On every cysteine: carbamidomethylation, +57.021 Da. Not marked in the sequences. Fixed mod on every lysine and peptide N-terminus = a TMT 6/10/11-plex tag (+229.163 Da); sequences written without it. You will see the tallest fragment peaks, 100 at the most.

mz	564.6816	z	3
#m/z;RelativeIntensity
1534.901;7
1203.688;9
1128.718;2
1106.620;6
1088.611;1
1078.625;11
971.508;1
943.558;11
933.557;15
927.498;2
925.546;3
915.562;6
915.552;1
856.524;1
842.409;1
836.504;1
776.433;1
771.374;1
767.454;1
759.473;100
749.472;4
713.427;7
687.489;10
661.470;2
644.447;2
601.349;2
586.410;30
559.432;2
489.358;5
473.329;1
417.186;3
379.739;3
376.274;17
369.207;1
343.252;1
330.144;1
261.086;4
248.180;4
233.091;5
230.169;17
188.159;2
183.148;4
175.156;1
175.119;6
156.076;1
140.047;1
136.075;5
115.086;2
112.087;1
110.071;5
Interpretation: KGDPSYPIK
How sure: firm, 99%
Other contenders: none
Formula: C70[13C]12H133N14[15N]3O20
Theoretical neutral mass: 1691.0226 Da
Matched intensity: 73%
Backbone bonds with an ion: 8 of 8
Protein: Dolichyl-diphosphooligosaccharide--protein glycosyltransferase subunit STT3A (NEMVEDRAFT_v1g180767, A7RQD2)
Protein positions: 455-463
Organism: Nematostella vectensis
Stretches of unproven order: none
Peak identities: Y immonium 136.075, tag ion 230.169, y8(3+) 369.207, y1 376.274, y2 489.358, a1 559.432, y3 586.410, b2 644.447, y4 749.472, b3 759.473, y5 836.504, b4 856.524, y6-18 915.552, a5 915.562, b5-18 925.546, y6 933.557, b5 943.558, a6 1078.625, b6-18 1088.611, b6 1106.620

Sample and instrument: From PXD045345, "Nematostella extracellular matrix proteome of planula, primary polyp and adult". Species: Nematostella vectensis. Experimental condition: material: decellularized mesoglea (extracellular matrix). Proteins were subjected to digestion with trypsin. The mass spectrometer was Q Exactive.